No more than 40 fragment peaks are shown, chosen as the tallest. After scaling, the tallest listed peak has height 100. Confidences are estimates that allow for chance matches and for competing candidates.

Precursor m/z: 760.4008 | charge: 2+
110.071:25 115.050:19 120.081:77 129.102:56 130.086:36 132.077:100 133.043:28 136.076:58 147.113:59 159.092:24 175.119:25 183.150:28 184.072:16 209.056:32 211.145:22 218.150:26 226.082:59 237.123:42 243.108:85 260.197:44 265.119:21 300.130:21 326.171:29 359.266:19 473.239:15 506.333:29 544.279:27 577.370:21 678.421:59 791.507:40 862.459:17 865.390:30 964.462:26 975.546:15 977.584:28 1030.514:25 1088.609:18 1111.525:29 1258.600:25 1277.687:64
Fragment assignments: 147.11 -> y1 +K | 260.20 -> y2 +L | 359.27 -> y3 +V | 506.33 -> y4 +F | 577.37 -> y5 +A | 678.42 -> y6 +T | 791.51 -> y7 +L | 977.58 -> y8 +W | 1277.69 -> y11 +GNT[Formyl] | 243.11 -> b2 +NQ | 300.13 -> b3 +G | 129.10 -> y1-H2O | 130.09 -> y1-NH3 | 1088.61 -> y9-H2O | 226.08 -> b2-NH3 | 120.08 -> imm. F | 159.09 -> imm. W
Potential peptides:
1. NQGNT[Formyl]WLTAFVLK (probable, 90%)
Modified residues: formylation on T5
Calculated mass: 1518.7831 Da
Error: +2.6 ppm
Matched intensity: 52%

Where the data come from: The sample under study is from Homo sapiens. Sample details: material: wound fluid; clinical group: fingertip amputation wound; treatment: silicone finger cap. Protease used: trypsin. Acquisition was done on Q Exactive HF.